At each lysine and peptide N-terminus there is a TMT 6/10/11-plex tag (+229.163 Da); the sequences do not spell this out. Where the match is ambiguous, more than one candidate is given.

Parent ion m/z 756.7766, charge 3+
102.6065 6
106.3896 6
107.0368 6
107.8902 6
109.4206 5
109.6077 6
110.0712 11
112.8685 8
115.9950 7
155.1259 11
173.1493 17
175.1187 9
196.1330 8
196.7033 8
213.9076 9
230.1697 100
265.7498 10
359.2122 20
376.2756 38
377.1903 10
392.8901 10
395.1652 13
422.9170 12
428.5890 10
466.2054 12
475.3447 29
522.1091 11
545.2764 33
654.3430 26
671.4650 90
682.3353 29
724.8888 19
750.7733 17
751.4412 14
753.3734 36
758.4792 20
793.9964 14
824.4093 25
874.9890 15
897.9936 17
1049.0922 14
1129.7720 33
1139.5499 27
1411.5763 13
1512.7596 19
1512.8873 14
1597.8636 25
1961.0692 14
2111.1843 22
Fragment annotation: 376.2756 [y1], 475.3447 [y2], 671.4650 [y4], 1129.7720 [y6], 758.4792 [y10^2], 793.9964 [y11^2], 359.2122 [b1], 545.2764 [b3], 682.3353 [b4], 753.3734 [b5], 377.1903 [b5^2], 824.4093 [b6], 1139.5499 [b9], 1597.8636 [b11], 654.3430 [a4], 750.7733 [prec-H2O^3], 395.1652 [int GEHA], 110.0712 [immonium H], 230.1697 [intact tag]
First choice: EGEHAALSDTKPVVK
Reliability: 0.99
Cleavages seen: 9 of 14; Residues whose order the peaks leave open: G2-E3, L7-D9, T10-K11, P12-V13

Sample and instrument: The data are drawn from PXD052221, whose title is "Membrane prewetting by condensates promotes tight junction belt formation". Organism(s): Canis lupus familiaris. Recorded for this sample: strain: MDCK-II. The sample was digested using trypsin. Spectra were acquired on Orbitrap Fusion Lumos.